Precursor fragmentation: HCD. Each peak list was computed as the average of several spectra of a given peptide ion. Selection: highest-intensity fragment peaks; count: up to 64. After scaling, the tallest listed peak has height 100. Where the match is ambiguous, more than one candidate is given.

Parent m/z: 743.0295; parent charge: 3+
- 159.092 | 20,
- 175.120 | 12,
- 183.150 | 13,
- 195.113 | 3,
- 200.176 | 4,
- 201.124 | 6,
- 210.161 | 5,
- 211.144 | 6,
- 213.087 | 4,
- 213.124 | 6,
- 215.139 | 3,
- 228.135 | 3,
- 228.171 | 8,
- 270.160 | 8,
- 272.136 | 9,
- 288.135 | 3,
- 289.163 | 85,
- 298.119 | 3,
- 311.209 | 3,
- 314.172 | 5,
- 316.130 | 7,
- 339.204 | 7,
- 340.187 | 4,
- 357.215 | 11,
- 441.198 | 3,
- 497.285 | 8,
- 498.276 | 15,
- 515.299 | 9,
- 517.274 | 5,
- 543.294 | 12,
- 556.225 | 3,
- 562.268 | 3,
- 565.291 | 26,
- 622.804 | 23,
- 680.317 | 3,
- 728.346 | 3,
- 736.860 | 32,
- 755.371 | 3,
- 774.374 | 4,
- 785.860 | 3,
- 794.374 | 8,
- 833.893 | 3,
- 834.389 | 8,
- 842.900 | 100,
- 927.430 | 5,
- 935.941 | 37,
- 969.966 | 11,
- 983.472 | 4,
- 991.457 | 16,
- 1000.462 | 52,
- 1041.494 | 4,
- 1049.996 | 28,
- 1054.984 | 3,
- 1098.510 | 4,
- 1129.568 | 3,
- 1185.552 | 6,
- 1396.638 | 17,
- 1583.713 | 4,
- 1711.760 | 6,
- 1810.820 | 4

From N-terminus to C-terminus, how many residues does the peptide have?
Length: 18 residues.

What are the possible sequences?
KVEWPDLDDAQRQELDNR (confidence 99%)

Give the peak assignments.
159.09 imm W, 175.12 y1+, 200.18 a2+, 210.16 b2-H2O+, 211.14 b2-NH3+, 213.09 internal PD, 228.17 b2+, 272.14 y2-NH3+, 288.14 internal EW-CO, 289.16 y2+, 298.12 internal EW-H2O, 316.13 internal EW, 339.20 b3-H2O+, 340.19 b3-NH3+, 357.22 b3+, 441.20 internal PDLD, 515.30 a4+, 517.27 y4+, 543.29 b4+, 556.23 internal PDLDD, 565.29 y9++, 622.80 y10++, 680.32 y11++, 728.35 y12-NH3++, 736.86 y12++, 755.37 b6+, 774.37 y6+, 785.86 y13-NH3++, 794.37 y13++, 833.89 y14-H2O++, 834.39 y14-NH3++, 842.90 y14++, 927.43 y15-NH3++, 935.94 y15++, 969.97 b16++, 991.46 y16-H2O++, 1000.46 y16++, 1050.00 y17++, 1098.51 b9+, 1129.57 y9+